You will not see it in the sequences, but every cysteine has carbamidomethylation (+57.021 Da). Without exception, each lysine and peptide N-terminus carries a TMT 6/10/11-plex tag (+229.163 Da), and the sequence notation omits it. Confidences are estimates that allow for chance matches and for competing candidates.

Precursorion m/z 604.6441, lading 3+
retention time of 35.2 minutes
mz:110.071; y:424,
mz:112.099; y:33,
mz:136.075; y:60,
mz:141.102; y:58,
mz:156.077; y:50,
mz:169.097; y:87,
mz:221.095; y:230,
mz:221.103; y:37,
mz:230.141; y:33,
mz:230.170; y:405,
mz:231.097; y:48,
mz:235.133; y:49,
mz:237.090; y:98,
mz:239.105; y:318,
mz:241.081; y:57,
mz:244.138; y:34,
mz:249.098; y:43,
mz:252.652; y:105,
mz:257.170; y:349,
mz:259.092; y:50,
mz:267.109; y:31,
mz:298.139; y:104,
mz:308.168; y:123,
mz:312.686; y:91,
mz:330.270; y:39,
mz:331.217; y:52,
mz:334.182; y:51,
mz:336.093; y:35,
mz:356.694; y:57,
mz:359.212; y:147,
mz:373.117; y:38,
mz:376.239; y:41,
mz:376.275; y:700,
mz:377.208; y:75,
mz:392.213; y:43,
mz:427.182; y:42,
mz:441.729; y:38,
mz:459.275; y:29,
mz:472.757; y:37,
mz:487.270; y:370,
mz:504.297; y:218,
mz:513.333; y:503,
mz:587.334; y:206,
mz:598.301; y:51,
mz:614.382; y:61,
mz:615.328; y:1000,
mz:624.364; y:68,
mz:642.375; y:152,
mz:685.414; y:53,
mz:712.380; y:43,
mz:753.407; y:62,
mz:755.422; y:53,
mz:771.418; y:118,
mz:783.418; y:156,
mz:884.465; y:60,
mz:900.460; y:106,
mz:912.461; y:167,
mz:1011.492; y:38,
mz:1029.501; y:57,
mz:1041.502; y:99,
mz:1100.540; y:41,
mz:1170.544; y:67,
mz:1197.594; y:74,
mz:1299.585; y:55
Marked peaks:
mz,ion
376.275,y(1) +K
513.333,y(2) +H
257.170,y(2)++
642.375,y(3) +E
771.418,y(4) +E
900.460,y(5) +E
1029.501,y(6) +E
1100.540,y(7) +A
1197.594,y(8) +P
359.212,b(1) +E
487.270,b(2) +Q
615.328,b(3) +Q
712.380,b(4) +P
783.418,b(5) +A
912.461,b(6) +E
1041.502,b(7) +E
1170.544,b(8) +E
1299.585,b(9) +E
624.364,y(3)-H2O
312.686,y(3)-H2O++
753.407,y(4)-H2O
377.208,y(4)-H2O++
441.729,y(5)-H2O++
1011.492,y(6)-H2O
598.301,b(3)-NH3
331.217,a(1)
459.275,a(2)
587.334,a(3)
755.422,a(5)
884.465,a(6)
141.102,int(PA-CO)
169.097,int(PA)
231.097,int(EE-CO)
241.081,int(EE-H2O)
249.098,int(EH-H2O)
259.092,int(EE)
267.109,int(EH)
298.139,int(PAE)
427.182,int(PAEE)
110.071,imm(H)
230.170,intact tag
Assignment: EQQPAEEEEHK (0.99)
Modified residues: only the fixed ones
Elemental formula: C71[13C]8H124N18[15N]2O28
Calculated monoisotopic mass: 1810.9103 Da
Mass error: +0.1 ppm
Backbone bonds with an ion: 10 of 10
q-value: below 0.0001
Source protein: Acinus, isoform A (Acn, Q9VJ12)
Species: Drosophila melanogaster
Neutral mass: 1810.910 Da
Residues whose order the peaks leave open: none

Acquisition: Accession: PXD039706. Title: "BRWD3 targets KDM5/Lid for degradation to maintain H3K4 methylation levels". The material is from Drosophila melanogaster. Sample conditions: material: embryos; time: 18-24 h after egg laying; extract: anti-HA immunoprecipitation; mixed conditions: BRWD3-HA IP and Oregon-R control IP, 3 replicates each. The digestion used trypsin. Mass spectrometer Orbitrap Fusion, fragmentation HCD.